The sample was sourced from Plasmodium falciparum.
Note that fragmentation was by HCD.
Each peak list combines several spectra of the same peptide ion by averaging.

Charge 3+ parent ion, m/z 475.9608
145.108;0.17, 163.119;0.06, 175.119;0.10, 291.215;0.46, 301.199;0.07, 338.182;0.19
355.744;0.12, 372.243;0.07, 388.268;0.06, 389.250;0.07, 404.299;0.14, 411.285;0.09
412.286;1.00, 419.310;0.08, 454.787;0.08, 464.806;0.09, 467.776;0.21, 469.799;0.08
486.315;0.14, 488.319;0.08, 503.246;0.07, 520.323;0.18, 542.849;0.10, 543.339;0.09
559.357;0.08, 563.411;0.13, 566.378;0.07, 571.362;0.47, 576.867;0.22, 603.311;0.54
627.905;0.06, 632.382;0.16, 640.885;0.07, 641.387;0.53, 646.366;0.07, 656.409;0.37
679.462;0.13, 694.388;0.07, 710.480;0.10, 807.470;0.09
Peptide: (itraq4)-ELTDIFK(itraq4)K(itraq4) [high, 99%]
Mods: an iTRAQ 4-plex tag on the N-terminus, an iTRAQ 4-plex tag on K7 and an iTRAQ 4-plex tag on K8
Elemental formula: C58[13C]9H112N13[15N]3O17
Protein: Calcium-dependent protein kinase 1 (CDPK1, P62344)
Taxon: Plasmodium falciparum
Residues whose order the peaks leave open: none
Assignments:
ion	m/z
intact tag	145.108
y1	291.215
y3 2+	355.744
y4 2+	412.286
y5 2+	469.799
y6 2+	520.323
y2	563.411
y7 2+	576.867
b4	603.311
y3	710.480